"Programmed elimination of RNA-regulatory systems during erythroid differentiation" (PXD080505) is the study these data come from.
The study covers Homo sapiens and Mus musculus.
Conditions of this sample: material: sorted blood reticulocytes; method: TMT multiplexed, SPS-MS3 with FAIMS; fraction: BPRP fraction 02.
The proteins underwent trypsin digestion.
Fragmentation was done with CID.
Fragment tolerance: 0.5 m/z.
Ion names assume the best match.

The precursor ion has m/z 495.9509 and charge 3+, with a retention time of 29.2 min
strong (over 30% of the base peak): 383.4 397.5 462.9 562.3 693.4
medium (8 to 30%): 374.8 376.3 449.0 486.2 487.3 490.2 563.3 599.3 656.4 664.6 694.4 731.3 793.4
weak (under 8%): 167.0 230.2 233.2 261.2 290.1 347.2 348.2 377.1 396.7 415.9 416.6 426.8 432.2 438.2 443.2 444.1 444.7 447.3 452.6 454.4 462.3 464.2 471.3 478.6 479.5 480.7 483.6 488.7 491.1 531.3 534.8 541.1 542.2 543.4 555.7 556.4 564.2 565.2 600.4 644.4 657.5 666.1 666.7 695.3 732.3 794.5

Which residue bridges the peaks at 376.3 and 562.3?
Subtraction gives 186.0, which matches the residue mass of tryptophan (W) (186.1).

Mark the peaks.
y1 at 376.3; y1 isotope at 377.1; b5 2+ at 397.5; y4 2+ at 415.9; b6 2+ at 462.9; b2 at 471.3; precursor-H2O 3+ at 490.2; y2 at 562.3; y2 isotope at 563.3; b3 at 599.3; b3 isotope at 600.4; b4 at 656.4; b4 isotope at 657.5; y3 at 693.4; y3 isotope at 694.4; b5 at 793.4; b5 isotope at 794.5

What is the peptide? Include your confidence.
(+229.16)-QLQGHMWK(+229.16)
Certainty: near certain, 99%

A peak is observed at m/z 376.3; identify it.
m/z 376.3 is y1: the last residue (K), charge 1+.

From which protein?
Enolase-phosphatase E1 (Enoph1, Q8BGB7, Mus musculus), residues 109 to 116.

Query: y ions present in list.
y1, y2, y3 and y4.